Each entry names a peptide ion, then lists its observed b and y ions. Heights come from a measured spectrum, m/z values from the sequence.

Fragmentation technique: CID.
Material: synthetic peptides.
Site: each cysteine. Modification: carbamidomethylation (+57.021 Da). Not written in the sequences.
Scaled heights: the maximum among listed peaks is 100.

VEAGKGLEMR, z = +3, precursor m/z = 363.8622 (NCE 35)
mz[175.119]=1 = y1
mz[218.105]=1 = y3++
mz[229.118]=14 = b2
mz[243.140]=1 = b5++
mz[271.650]=1 = b6++
mz[300.155]=1 = b3
mz[303.157]=1 = y5++
mz[306.159]=2 = y2
mz[328.192]=1 = b7++
mz[367.205]=1 = y6++
mz[392.714]=1 = b8++
mz[395.716]=4 = y7++
mz[431.234]=100 = y8++
mz[435.202]=1 = y3
mz[458.234]=1 = b9++
mz[485.272]=1 = b5
mz[495.755]=18 = y9++
mz[542.293]=1 = b6
mz[548.286]=1 = y4
mz[605.308]=1 = y5
mz[655.377]=1 = b7
mz[733.403]=1 = y6
mz[790.424]=1 = y7
mz[861.461]=1 = y8

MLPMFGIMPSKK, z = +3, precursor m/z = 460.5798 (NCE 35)
mz[138.108]=1 = y2++
mz[147.113]=1 = y1
mz[230.150]=2 = y4++
mz[245.132]=100 = b2
mz[275.208]=1 = y2
mz[295.670]=2 = y5++
mz[342.185]=1 = b3
mz[352.212]=1 = y6++
mz[362.240]=1 = y3
mz[380.723]=2 = y7++
mz[454.257]=2 = y8++
mz[459.293]=1 = y4
mz[473.225]=1 = b4
mz[519.777]=4 = y9++
mz[568.304]=10 = y10++
mz[590.333]=4 = y5
mz[617.313]=1 = b11++
mz[620.294]=1 = b5
mz[624.846]=73 = y11++
mz[677.315]=3 = b6
mz[703.417]=1 = y6
mz[760.439]=1 = y7
mz[790.399]=5 = b7
mz[907.507]=2 = y8
mz[921.440]=1 = b8
mz[1038.547]=1 = y9

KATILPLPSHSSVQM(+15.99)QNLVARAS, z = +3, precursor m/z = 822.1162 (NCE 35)
mz[252.150]=1 = y5++
mz[264.181]=1 = b5++
mz[301.187]=1 = b3
mz[312.708]=1 = b6++
mz[333.188]=5 = y3
mz[369.250]=1 = b7++
mz[404.225]=10 = y4
mz[414.271]=4 = b4
mz[461.292]=1 = b9++
mz[503.261]=10 = y9++
mz[503.294]=10 = y5
mz[527.355]=17 = b5
mz[529.821]=3 = b10++
mz[567.290]=6 = y10++
mz[573.338]=3 = b11++
mz[616.378]=7 = y6
mz[624.408]=2 = b6
mz[660.340]=1 = y12++
mz[666.388]=7 = b13++
mz[703.856]=3 = y13++
mz[730.417]=12 = b14++
mz[730.421]=12 = y7
mz[737.492]=9 = b7
mz[772.386]=6 = y14++
mz[803.935]=25 = b15++
mz[834.545]=1 = b8
mz[858.479]=7 = y8
mz[864.428]=28 = y16++
mz[867.964]=5 = b16++
mz[920.970]=1 = y17++
mz[921.577]=4 = b9
mz[924.985]=5 = b17++
mz[969.497]=100 = y18++
mz[981.527]=12 = b18++
mz[1005.515]=7 = y9
mz[1026.039]=29 = y19++
mz[1031.062]=19 = b19++
mz[1058.636]=5 = b10
mz[1066.580]=8 = b20++
mz[1082.581]=6 = y20++
mz[1133.105]=28 = y21++
mz[1133.573]=28 = y10
mz[1144.631]=1 = b21++
mz[1145.668]=1 = b11
mz[1168.623]=24 = y22++
mz[1180.149]=1 = b22++
mz[1232.642]=3 = y11
mz[1232.700]=3 = b12
mz[1319.674]=4 = y12
mz[1331.768]=1 = b13
mz[1406.706]=4 = y13
mz[1459.827]=1 = b14
mz[1543.765]=1 = y14
mz[1606.862]=1 = b15
mz[1630.797]=1 = y15
mz[1727.849]=1 = y16
mz[1937.986]=1 = y18

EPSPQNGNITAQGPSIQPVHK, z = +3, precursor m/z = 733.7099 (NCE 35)
mz[227.103]=1 = b2
mz[284.172]=2 = y2
mz[304.679]=1 = y5++
mz[314.135]=1 = b3
mz[361.221]=1 = y6++
mz[383.240]=1 = y3
mz[404.737]=1 = y7++
mz[411.187]=1 = b4
mz[453.264]=20 = y8++
mz[480.293]=33 = y4
mz[481.775]=48 = y9++
mz[539.246]=1 = b5
mz[545.804]=16 = y10++
mz[581.322]=14 = y11++
mz[608.352]=15 = y5
mz[631.846]=30 = y12++
mz[653.289]=35 = b6
mz[710.310]=2 = b7
mz[721.436]=1 = y6
mz[745.410]=10 = y14++
mz[773.920]=100 = y15++
mz[808.468]=3 = y7
mz[824.353]=2 = b8
mz[905.520]=16 = y8
mz[937.437]=3 = b9
mz[962.542]=13 = y9
mz[1038.485]=2 = b10
mz[1090.600]=3 = y10
mz[1109.522]=2 = b11
mz[1161.637]=2 = y11
mz[1237.581]=3 = b12
mz[1262.685]=1 = y12
mz[1294.602]=2 = b13
mz[1719.830]=1 = b17

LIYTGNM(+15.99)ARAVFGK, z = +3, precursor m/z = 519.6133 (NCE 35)
mz[176.105]=1 = y3++
mz[204.134]=1 = y2
mz[227.175]=10 = b2
mz[261.158]=1 = y5++
mz[339.208]=1 = y6++
mz[351.203]=1 = y3
mz[374.727]=1 = y7++
mz[390.239]=1 = b3
mz[448.245]=1 = y8++
mz[450.271]=1 = y4
mz[491.286]=2 = b4
mz[505.266]=1 = y9++
mz[533.777]=5 = y10++
mz[548.308]=1 = b5
mz[554.284]=1 = b10++
mz[584.301]=5 = y11++
mz[662.351]=1 = b6
mz[665.832]=100 = y12++
mz[677.353]=1 = b12++
mz[677.409]=1 = y6
mz[722.374]=2 = y13++
mz[809.386]=1 = b7
mz[880.423]=1 = b8
mz[895.482]=1 = y8
mz[1009.525]=1 = y9

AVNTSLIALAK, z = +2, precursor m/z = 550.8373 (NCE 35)
mz[171.113]=13 = b2
mz[218.150]=12 = y2
mz[258.181]=1 = y5++
mz[285.156]=6 = b3
mz[331.234]=15 = y3
mz[358.239]=1 = y7++
mz[386.203]=14 = b4
mz[402.271]=28 = y4
mz[408.763]=1 = y8++
mz[465.785]=34 = y9++
mz[473.235]=16 = b5
mz[515.319]=33 = y10++
mz[515.355]=33 = y5
mz[586.320]=11 = b6
mz[628.439]=38 = y6
mz[699.404]=12 = b7
mz[715.471]=38 = y7
mz[770.441]=11 = b8
mz[816.519]=24 = y8
mz[883.525]=16 = b9
mz[930.562]=100 = y9
mz[954.562]=8 = b10
mz[1029.630]=1 = y10

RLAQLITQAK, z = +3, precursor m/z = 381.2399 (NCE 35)
mz[147.113]=4 = y1
mz[171.118]=1 = b3++
mz[218.150]=1 = y2
mz[224.132]=4 = y4++
mz[235.148]=17 = b4++
mz[270.192]=3 = b2
mz[280.674]=27 = y5++
mz[291.690]=35 = b5++
mz[337.216]=13 = y6++
mz[341.230]=9 = b3
mz[346.208]=7 = y3
mz[348.232]=76 = b6++
mz[398.756]=6 = b7++
mz[401.245]=2 = y7++
mz[436.764]=1 = y8++
mz[447.256]=100 = y4
mz[462.785]=3 = b8++
mz[469.288]=46 = b4
mz[493.306]=3 = y9++
mz[498.303]=5 = b9++
mz[560.340]=43 = y5
mz[582.372]=54 = b5
mz[673.424]=10 = y6
mz[695.456]=1 = b6
mz[796.504]=1 = b7
mz[801.483]=1 = y7
mz[924.562]=1 = b8

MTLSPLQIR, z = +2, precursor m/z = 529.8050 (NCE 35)
mz[175.119]=17 = y1
mz[233.095]=22 = b2
mz[265.176]=1 = y4++
mz[288.203]=10 = y2
mz[313.703]=20 = y5++
mz[346.180]=7 = b3
mz[357.219]=13 = y6++
mz[413.761]=16 = y7++
mz[416.262]=17 = y3
mz[433.212]=39 = b4
mz[464.285]=7 = y8++
mz[530.264]=1 = b5
mz[626.398]=100 = y5
mz[643.348]=2 = b6
mz[713.430]=70 = y6
mz[771.407]=4 = b7
mz[826.515]=54 = y7
mz[884.491]=11 = b8
mz[927.562]=8 = y8

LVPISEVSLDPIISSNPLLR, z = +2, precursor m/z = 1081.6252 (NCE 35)
mz[310.213]=1 = b3
mz[401.287]=1 = y3
mz[423.297]=1 = b4
mz[498.340]=9 = y4
mz[510.329]=2 = b5
mz[555.338]=1 = y10++
mz[612.383]=4 = y5
mz[639.371]=7 = b6
mz[669.393]=1 = y12++
mz[699.415]=9 = y6
mz[738.440]=10 = b7
mz[762.443]=1 = y14++
mz[786.447]=37 = y7
mz[825.472]=6 = b8
mz[870.481]=2 = y16++
mz[899.531]=12 = y8
mz[938.556]=15 = b9
mz[975.549]=100 = y18++
mz[1012.615]=2 = y9
mz[1053.583]=35 = b10
mz[1109.668]=65 = y10
mz[1150.635]=1 = b11
mz[1224.695]=56 = y11
mz[1263.719]=7 = b12
mz[1337.779]=11 = y12
mz[1376.804]=13 = b13
mz[1424.811]=26 = y13
mz[1463.836]=3 = b14
mz[1523.879]=7 = y14
mz[1550.868]=2 = b15
mz[1652.922]=1 = y15
mz[1664.911]=3 = b16
mz[1739.954]=2 = y16
mz[1761.963]=1 = b17
mz[1853.038]=1 = y17
mz[1875.047]=1 = b18
mz[1950.091]=1 = y18
mz[1988.131]=2 = b19